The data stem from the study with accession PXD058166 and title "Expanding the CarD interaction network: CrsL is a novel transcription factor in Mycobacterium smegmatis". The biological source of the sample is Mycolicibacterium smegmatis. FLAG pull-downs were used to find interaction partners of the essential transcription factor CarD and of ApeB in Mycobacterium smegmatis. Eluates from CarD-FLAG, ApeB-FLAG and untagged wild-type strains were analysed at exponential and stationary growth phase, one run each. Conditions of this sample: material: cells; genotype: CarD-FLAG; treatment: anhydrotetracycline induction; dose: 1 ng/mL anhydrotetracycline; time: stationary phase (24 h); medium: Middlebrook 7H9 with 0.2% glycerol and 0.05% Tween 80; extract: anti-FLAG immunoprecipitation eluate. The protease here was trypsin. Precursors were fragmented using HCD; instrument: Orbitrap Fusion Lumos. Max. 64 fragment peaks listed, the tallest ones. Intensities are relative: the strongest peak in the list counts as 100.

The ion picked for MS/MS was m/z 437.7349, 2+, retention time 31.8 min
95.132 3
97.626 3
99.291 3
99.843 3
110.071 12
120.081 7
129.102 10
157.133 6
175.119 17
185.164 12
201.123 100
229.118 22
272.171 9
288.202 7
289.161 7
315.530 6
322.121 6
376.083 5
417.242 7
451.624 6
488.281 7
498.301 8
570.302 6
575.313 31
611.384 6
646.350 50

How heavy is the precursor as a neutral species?
873.455 Da; that is (m/z − 1.00728) times 2.

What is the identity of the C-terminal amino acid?
Arginine, R.

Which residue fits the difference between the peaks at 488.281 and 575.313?
They sit 87.032 apart, and that matches serine (S) (residue mass 87.032).

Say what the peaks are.
175.119 is y1 +R, 417.242 is y3 +IE, 488.281 is y4 +A, 575.313 is y5 +S, 646.350 is y6 +A, 229.118 is b2 +DL, 201.123 is a2

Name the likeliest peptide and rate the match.
DLASAIER (98%)